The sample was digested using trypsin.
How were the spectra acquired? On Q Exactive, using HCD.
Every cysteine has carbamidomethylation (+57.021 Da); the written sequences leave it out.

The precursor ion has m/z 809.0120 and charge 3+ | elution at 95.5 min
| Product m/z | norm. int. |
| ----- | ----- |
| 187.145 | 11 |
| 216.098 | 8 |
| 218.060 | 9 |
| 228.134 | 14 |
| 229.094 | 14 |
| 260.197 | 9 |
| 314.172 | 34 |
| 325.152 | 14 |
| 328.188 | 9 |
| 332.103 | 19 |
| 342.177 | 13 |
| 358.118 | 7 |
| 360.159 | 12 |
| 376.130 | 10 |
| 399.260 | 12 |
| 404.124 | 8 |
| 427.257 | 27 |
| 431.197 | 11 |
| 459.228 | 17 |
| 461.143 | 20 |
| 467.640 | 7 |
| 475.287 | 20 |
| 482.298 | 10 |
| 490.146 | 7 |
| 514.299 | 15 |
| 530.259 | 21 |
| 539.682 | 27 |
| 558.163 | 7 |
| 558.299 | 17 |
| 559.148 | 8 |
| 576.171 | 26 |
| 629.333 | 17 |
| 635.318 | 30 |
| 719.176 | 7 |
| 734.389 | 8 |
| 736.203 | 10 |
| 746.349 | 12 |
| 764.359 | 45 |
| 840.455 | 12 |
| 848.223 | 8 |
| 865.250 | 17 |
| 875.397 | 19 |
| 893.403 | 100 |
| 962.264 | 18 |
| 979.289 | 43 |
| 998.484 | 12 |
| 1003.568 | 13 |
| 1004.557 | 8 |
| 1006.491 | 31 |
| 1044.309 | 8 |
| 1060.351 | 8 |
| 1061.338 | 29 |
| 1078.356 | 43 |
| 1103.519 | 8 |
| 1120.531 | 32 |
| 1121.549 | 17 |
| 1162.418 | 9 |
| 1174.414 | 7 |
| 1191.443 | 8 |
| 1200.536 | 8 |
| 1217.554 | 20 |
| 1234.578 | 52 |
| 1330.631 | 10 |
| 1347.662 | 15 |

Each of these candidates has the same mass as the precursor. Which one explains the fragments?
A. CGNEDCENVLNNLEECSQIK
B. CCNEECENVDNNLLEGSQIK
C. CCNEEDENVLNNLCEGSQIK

Answer: A (CGNEDCENVLNNLEECSQIK).

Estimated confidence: 0.99
Ions assigned:
ion	m/z
SQ internal	216.098
b2	218.060
LN internal	228.134
NN internal	229.094
y2	260.197
b3	332.103
LNN internal	342.177
CSQ-H2O internal	358.118
CSQ internal	376.130
CEN internal	404.124
b4	461.143
y4	475.287
b5-H2O	558.163
b5-NH3	559.148
b5	576.171
y5	635.318
b6-NH3	719.176
b6	736.203
y6-H2O	746.349
y6	764.359
b7-NH3	848.223
b7	865.250
y7-H2O	875.397
y7	893.403
b8-NH3	962.264
b8	979.289
y8	1006.491
b9-H2O	1060.351
b9-NH3	1061.338
b9	1078.356
y9	1120.531
b10-NH3	1174.414
b10	1191.443
y10-NH3	1217.554
y10	1234.578
y11-NH3	1330.631
y11	1347.662